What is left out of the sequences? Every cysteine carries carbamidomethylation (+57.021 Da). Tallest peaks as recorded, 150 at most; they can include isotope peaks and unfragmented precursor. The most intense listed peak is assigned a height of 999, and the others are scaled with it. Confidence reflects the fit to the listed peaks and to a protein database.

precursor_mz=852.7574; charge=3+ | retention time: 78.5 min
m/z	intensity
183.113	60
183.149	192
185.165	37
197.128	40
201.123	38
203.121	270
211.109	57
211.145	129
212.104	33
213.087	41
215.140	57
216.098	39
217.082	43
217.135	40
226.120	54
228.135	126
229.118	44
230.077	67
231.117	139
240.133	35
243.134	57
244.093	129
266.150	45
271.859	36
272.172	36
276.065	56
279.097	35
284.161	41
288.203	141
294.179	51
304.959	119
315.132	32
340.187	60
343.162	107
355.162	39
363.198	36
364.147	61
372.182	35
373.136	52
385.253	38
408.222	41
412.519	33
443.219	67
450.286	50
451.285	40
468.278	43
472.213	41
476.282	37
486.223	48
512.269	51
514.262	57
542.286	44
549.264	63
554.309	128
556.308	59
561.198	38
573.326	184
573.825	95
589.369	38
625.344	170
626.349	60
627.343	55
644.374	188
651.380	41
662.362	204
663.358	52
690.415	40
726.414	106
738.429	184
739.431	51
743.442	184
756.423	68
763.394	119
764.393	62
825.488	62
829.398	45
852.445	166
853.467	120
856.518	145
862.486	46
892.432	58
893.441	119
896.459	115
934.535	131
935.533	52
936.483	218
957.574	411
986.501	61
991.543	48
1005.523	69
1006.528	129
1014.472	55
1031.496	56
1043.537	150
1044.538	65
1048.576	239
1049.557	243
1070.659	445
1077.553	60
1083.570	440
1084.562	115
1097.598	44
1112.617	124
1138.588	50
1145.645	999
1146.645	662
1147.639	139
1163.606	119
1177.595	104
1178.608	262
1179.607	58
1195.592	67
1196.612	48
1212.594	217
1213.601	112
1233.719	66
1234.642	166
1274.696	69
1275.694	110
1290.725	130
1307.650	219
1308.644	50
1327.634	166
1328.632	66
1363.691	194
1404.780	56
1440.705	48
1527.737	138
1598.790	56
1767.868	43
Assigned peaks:
288.203  y2 +IR
554.309  y4 +HE
625.344  y5 +A
738.429  y6 +L
934.535  y8 +PV
1145.645  y11 +PGG
573.326  y11++
1274.696  y12 +E
228.135  b2 +LN
211.109  b2-NH3
212.104  internal-PGG
340.187  internal-LEP
408.222  internal-PGGPV
573.825  y11++ isotope
626.349  y5 isotope
739.431  y6 isotope
935.533  y8 isotope
1146.645  y11 isotope
1147.639  y11 2nd isotope
Best match: LNTDFVCDFGLEPGGPVLAHEIR
Estimated confidence: 90%
Formula: C114H174N30O35S | Calculated monoisotopic mass: 2555.2479 Da | Precursor error: +1.0 ppm | Intensity explained: 24% | Backbone bonds with an ion: 8 of 22 | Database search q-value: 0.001 | From protein: Methanethiol oxidase (DPMN_140321, A0A9D4GA85) | Protein positions: 437-459 | Taxon: Dreissena polymorpha | Observed mass: 2555.250 Da

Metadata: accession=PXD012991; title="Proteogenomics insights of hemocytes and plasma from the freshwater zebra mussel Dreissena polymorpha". Origin (species): Dreissena polymorpha. Protein digestion was performed with trypsin. These spectra were measured on Q Exactive.